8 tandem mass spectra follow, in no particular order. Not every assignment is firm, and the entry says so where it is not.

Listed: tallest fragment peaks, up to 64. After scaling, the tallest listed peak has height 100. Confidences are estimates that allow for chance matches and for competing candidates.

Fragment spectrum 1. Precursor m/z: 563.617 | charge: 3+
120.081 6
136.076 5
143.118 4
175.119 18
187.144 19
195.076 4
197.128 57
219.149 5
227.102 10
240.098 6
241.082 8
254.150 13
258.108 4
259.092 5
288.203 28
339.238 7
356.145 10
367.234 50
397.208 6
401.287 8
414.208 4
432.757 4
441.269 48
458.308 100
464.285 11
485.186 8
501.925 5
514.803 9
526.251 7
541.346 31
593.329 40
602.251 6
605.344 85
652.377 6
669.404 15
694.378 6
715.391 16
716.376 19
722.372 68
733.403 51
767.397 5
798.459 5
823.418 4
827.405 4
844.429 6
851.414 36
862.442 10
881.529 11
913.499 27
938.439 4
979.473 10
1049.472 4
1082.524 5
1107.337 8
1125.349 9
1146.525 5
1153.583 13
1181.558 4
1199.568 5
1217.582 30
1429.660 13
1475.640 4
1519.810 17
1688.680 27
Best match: [+57.0215]-IMGIPEEEQM[+15.9949]GLLR 0.65; or other 0.35
Peak annotations:
y1 +R: 175.119
y2 +L: 288.203
y3 +L: 401.287
y4 +G: 458.308
y5 +M[+15.9949]: 605.344
y6 +Q: 733.403
y7 +E: 862.442
y10 +PEE: 1217.582
y5-CH4SO: 541.346
y6-CH4SO: 669.404
y6-NH3: 716.376
y7-H2O: 844.429
y10-CH4SO: 1153.583
y10-H2O: 1199.568
a1: 143.118
int(PEE): 356.145
int(GIPE): 397.208
int(PEEE): 485.186

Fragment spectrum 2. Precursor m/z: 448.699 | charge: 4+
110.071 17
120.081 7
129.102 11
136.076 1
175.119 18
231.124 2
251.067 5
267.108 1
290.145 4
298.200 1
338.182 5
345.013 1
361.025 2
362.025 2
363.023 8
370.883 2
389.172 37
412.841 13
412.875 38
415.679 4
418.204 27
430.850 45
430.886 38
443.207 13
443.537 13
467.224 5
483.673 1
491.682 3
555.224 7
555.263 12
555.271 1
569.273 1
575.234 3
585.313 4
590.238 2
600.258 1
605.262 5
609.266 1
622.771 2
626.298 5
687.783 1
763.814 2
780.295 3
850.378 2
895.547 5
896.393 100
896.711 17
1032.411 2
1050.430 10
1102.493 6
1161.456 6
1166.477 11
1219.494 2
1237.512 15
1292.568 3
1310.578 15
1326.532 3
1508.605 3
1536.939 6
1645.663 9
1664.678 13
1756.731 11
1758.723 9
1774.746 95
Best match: KHEAFESDLAAHQDR, carrying a calcium ion in place of two protons (+37.947 Da) at an undetermined site 0.90
Peak annotations:
y1 +R: 175.119
y2 +D: 290.145
y3 +Q: 418.204
y4 +H: 555.263
y5 +A: 626.298
y10(2+): 590.238
y11 +F: 1326.532
y13(2+) +EA: 763.814
y14(3+) +H: 555.224
b6: 780.295
b8(2+) +SD: 491.682
b10 +LA: 1166.477
b11 +A: 1237.512
y10-H2O: 1161.456
y13-H2O: 1508.605
y14-H2O: 1645.663
b10-NH3(2+): 575.234
b11-H2O: 1219.494
parent(2+): 896.393
imm. H: 110.071
imm. F: 120.081

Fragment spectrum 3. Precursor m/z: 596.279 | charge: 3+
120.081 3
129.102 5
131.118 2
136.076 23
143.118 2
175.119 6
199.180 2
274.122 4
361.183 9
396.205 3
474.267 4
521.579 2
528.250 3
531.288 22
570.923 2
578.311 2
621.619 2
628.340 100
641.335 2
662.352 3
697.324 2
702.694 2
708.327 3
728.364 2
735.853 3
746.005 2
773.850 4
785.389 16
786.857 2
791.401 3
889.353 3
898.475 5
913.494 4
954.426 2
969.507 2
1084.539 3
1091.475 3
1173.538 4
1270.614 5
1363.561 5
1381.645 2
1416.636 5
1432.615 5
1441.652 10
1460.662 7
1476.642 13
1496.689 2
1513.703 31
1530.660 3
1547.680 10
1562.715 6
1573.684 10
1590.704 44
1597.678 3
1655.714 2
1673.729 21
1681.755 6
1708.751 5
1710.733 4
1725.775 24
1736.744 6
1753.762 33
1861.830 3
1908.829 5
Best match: IC[+57.0215]DQWDALGSLTHS[+27.9949]R 0.50; or IC[+57.0215]DQWDALGSLT[+27.9949]HSR 0.35
Positional isomers that this scan does not fully resolve.
Source protein: Alpha-actinin-4 (ACTN4, O43707); Protein's organism: Homo sapiens
Peak annotations, assuming the first:
y1 +R: 175.119
y4 +THS[+27.9949]: 528.250
y5 +L: 641.335
y6 +S: 728.364
y7 +G: 785.389
y8 +L: 898.475
y9 +A: 969.507
y10 +D: 1084.539
y11 +W: 1270.614
y13 +DQ: 1513.703
y14 +C[+57.0215]: 1673.729
b2 +IC[+57.0215]: 274.122
b7: 889.353
y12-NH3: 1381.645
y13-NH3: 1496.689
y14-H2O: 1655.714

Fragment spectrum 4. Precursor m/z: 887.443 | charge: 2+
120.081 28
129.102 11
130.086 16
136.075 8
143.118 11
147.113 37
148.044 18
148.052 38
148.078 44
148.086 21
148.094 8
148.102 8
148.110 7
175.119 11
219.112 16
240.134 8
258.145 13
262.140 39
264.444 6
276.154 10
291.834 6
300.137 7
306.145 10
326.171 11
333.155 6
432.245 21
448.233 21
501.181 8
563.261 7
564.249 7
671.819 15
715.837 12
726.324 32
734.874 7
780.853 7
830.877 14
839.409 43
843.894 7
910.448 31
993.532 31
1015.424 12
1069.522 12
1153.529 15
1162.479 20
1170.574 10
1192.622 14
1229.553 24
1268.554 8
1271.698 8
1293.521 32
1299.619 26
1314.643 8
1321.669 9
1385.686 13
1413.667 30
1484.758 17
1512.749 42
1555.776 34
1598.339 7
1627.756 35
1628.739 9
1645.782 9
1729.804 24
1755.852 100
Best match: no confident match

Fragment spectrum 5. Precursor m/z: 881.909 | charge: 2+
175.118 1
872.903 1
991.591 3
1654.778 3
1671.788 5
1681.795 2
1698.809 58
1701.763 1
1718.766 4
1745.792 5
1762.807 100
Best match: M[+15.9949]PC[+57.0215]TEDYLSLILNR and a sodium ion in place of a proton (+21.982 Da), position not fixed by the fragments 0.40; or other 0.60
Peak annotations:
y1 +R: 175.118
y8: 991.591
parent-H2O(2+): 872.903
parent: 1762.807

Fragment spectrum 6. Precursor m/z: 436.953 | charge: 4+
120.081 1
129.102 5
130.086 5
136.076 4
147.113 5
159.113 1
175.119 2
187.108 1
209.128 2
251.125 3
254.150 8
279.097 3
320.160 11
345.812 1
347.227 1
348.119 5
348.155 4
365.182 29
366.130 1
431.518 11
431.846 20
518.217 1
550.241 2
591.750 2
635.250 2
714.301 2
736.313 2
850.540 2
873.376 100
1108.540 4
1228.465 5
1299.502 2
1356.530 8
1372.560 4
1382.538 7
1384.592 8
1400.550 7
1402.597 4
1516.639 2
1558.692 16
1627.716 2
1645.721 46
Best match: VSGVEC[+57.0215]MIIANDATVK with a calcium ion in place of two protons (+37.947 Da); the site is not settled 0.40; or other 0.60
Peak annotations:
y1 +K: 147.113
y3 +TV: 347.227
y12: 1402.597
y14 +GV: 1558.692
y15 +S: 1645.721
b2 +VS: 187.108
y1-H2O: 129.102
y1-NH3: 130.086
y12-H2O: 1384.592
y15-H2O: 1627.716
a2: 159.113

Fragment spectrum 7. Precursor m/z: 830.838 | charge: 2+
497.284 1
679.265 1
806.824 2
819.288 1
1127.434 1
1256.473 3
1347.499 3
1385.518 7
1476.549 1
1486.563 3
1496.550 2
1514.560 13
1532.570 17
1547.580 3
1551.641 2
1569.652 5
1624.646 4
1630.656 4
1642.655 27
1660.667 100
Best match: IAEC[+57.0215]SSQLAEEEEK, carrying a calcium ion in place of two protons (+37.947 Da) at an undetermined site 0.90
Source protein: Myosin-10 (MYH10, P35580); Protein's organism: Homo sapiens
Peak annotations:
y11: 1347.499
y12 +E: 1476.549
y13 +A: 1547.580
b10: 1127.434
b11 +E: 1256.473
b12 +E: 1385.518
b13 +E: 1514.560
b13-H2O: 1496.550
a13: 1486.563
parent: 1660.667

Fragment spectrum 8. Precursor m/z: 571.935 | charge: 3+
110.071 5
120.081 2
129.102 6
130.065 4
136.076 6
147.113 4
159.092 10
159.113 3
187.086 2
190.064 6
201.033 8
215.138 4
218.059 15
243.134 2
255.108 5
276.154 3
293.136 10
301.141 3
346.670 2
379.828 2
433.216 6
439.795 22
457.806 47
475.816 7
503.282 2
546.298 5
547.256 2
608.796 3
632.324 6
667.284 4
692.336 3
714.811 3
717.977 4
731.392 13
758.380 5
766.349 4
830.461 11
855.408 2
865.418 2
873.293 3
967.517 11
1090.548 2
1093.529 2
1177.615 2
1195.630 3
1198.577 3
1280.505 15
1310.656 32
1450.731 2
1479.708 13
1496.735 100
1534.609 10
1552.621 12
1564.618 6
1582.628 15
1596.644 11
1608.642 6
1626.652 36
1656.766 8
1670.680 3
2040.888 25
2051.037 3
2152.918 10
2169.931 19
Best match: GC[+57.0215]WDS[+27.9949]IHVVEVQEK 0.90
Source protein: F-actin-capping protein subunit beta (CAPZB, P47756); Protein's organism: Homo sapiens
Peak annotations:
y1 +K: 147.113
y2 +E: 276.154
y4 +VQ: 503.282
y5 +E: 632.324
y6 +V: 731.392
y7 +V: 830.461
y8 +H: 967.517
y10 +S[+27.9949]I: 1195.630
y11 +D: 1310.656
y12 +W: 1496.735
y13 +C[+57.0215]: 1656.766
b2 +GC[+57.0215]: 218.059
y1-H2O: 129.102
y10-H2O: 1177.615
y12-NH3: 1479.708
a2: 190.064
imm. H: 110.071
imm. W: 159.092

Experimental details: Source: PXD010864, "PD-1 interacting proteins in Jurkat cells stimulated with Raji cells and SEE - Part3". Sample source (organism): Homo sapiens. Protein digestion was performed with trypsin. Mass spectrometer: Orbitrap Fusion Lumos. Where isotope peaks gave a fragment's charge, it was converted to its singly charged m/z.